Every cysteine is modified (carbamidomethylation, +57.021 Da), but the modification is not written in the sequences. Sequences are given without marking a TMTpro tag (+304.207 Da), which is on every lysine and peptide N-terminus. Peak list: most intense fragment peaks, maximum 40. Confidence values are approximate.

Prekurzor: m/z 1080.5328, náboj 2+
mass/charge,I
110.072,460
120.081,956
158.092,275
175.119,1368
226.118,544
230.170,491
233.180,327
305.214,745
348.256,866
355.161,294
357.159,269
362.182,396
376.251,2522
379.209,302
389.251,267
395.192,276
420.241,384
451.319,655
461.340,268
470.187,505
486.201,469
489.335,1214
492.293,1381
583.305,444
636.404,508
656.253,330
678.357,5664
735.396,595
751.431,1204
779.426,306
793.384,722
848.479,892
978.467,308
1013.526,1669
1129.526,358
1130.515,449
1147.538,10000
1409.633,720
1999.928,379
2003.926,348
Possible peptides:
1. ALFDFDPQEDGELGFR 99%
PTMs: only the fixed ones
Chemical formula: C92[13C]7H143N21[15N]2O31
Calculated monoisotopic mass: 2159.0496 Da
Share of listed intensity explained: 83%
Source protein: Growth factor receptor-bound protein 2 (GRB2, P62993)
Species: Homo sapiens
Fragment matches:
  120.081 F immonium
  158.092 y1-NH3
  175.119 y1
  226.118 internal PQ
  305.214 tag ion
  348.256 a1
  355.161 internal PQE
  362.182 y3-NH3
  376.251 b1
  379.209 y3
  461.340 a2
  470.187 internal DPQE
  489.335 b2
  492.293 y4
  636.404 b3
  656.253 internal PQEDGE
  678.357 y6
  751.431 b4
  793.384 y7
  1013.526 b6
  1129.526 y10-H2O
  1130.515 y10-NH3
  1147.538 y10
  1409.633 y12

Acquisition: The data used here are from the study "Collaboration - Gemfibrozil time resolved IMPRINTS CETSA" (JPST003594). Organism(s): Homo sapiens. Experimental condition: strain: PC3; fraction: 8. The peptides come from proteins digested with trypsin. Acquisition details: instrument Q Exactive, fragmentation HCD.